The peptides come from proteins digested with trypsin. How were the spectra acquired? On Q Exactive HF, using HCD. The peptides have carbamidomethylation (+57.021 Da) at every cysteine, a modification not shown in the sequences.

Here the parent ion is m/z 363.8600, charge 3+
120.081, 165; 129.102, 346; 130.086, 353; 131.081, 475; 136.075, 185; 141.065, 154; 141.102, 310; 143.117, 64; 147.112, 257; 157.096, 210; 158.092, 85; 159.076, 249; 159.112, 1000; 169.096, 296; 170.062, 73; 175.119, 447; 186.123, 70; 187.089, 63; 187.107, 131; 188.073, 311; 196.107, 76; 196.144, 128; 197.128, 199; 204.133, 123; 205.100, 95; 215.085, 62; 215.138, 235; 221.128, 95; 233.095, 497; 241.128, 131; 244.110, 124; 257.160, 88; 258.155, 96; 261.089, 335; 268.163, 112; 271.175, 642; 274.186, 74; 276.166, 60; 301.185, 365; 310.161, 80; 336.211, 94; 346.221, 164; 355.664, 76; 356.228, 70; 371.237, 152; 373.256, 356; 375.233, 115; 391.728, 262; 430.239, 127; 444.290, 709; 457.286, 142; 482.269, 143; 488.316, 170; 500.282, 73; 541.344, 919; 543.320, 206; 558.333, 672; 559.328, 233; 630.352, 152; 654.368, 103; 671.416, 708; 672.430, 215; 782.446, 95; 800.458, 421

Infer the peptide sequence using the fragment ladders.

Neutral precursor mass: 1088.558 Da, from m/z 363.8600 at charge 3+.

y ions read from the C-terminal end; the starting point is water plus a proton (19.018):
y1 147.112: +128.094 = K
y2 204.133: +57.021 = G
y3 301.185: +97.052 = P
y4 457.286: +156.101 = R
y5 558.333: +101.047 = T
y6 671.416: +113.083 = L/I
y7 800.458: +129.042 = E
Step from the last y ion to MH+: 289.11 = a stretch that the mass alone does not identify

Sequence with mass gaps: <gap 289.11>ELTRPGK. I and L are not distinguished.

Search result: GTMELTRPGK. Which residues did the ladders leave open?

Gap 289.11 -> GTM (289.110)
Its calculated mass is 1088.565 Da, and the precursor gives 1088.558.

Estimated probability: 99%
Peak annotations:
- y6, 671.416
- y5, 558.333
- a2, 131.081
- y7, 800.458
- y3, 301.185
- y1-NH3, 130.086
- y1-H2O, 129.102
- y7-H2O++, 391.728
- y1, 147.112
- b2, 159.076
- b2-H2O, 141.065
- internal LTR, 371.237
- y4, 457.286
- y2-NH3, 187.107
- y2, 204.133
- y7-H2O, 782.446
- y6++, 336.211
- internal ELTR, 500.282
- y2-H2O, 186.123